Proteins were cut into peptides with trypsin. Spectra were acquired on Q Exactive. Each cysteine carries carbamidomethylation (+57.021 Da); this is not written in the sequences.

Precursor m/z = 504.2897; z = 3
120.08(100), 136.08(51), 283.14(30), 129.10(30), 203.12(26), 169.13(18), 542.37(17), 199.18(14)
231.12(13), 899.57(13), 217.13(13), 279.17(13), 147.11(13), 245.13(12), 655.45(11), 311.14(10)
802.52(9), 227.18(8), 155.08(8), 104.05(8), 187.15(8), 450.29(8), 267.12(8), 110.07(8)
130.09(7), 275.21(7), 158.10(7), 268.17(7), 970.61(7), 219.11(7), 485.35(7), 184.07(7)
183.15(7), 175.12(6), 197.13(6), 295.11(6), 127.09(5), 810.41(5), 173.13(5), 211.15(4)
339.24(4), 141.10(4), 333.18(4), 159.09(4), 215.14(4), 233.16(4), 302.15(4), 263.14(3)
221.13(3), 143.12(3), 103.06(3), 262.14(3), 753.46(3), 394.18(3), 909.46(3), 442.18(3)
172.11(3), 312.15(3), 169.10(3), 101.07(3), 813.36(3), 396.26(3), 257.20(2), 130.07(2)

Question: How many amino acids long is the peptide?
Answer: The peptide has 13 residues.

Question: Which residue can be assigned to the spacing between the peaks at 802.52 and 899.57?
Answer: Measured gap 97.05 versus residue mass 97.05: a match to proline (P).

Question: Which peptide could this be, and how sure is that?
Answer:
#1 FYMVAPFLGPLKK 0.99

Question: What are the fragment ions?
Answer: Imm-M = 104.05, Imm-F = 120.08, int GP-28 = 127.09, y1-18 = 129.10, y1-17 = 130.09, Imm-Y = 136.08, int AP-28 = 141.10, y1 = 147.11, int GP = 155.08, int AP = 169.10, int PL-28 = 183.15, int MV-28 = 203.12, int PL = 211.15, int PF-28 = 217.13, int MV = 231.12, int PF = 245.13, y2-18 = 257.20, int YM-28 = 267.12, int VAP = 268.17, y2 = 275.21, a2 = 283.14, int YM = 295.11, int MVA = 302.15, b2 = 311.14, int PLK = 339.24, int YMV = 394.18, int GPLK = 396.26, b3 = 442.18, y8^2+ = 450.29, y4 = 485.35, y5 = 542.37, y6 = 655.45, y7 = 802.52, y8 = 899.57, y9 = 970.61

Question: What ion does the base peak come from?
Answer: m/z 120.08 is identified as Imm-F, representing the immonium ion of phenylalanine.